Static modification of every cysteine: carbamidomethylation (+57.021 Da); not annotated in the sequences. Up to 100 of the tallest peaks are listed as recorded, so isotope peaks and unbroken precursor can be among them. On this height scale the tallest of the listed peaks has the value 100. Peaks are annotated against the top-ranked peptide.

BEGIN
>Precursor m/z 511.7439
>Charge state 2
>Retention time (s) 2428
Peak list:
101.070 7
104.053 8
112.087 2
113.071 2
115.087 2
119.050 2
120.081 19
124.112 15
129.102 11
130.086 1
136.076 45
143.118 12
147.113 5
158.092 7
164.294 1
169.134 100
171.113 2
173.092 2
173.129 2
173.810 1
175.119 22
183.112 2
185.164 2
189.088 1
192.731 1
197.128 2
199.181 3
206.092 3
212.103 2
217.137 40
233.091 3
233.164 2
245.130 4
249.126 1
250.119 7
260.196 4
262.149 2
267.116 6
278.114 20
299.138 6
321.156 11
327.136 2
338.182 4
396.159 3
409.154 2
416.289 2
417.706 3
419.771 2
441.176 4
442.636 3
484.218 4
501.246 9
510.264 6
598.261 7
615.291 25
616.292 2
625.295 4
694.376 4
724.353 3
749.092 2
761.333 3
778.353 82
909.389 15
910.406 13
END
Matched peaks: y1 at 175.12, y2 at 338.18, y3 at 501.25, y4 at 615.29, y5 at 778.35, y6 at 909.39, b2 at 245.13, y1-NH3 at 158.09, y2-NH3 at 321.16, y3-NH3 at 484.22, y4-NH3 at 598.26, y5-NH3 at 761.33, a2 at 217.14, internal YN-CO at 250.12, internal YN at 278.11, internal YY-CO at 299.14, internal YY at 327.14, internal MYN at 409.15, internal YNY at 441.18, imm(M) at 104.05, imm(R-NH3) at 112.09, imm(Y) at 136.08, y4 isotope at 616.29
Plausible peptides:
1) LMYNYYR (prob. 99%)
Bonds covered: 6 of 6 | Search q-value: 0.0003 | Measured neutral mass: 1021.473 Da

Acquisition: Recorded for this sample: material: cell pellet. The enzyme used for digestion was trypsin. Mass spectrometer used: Q Exactive.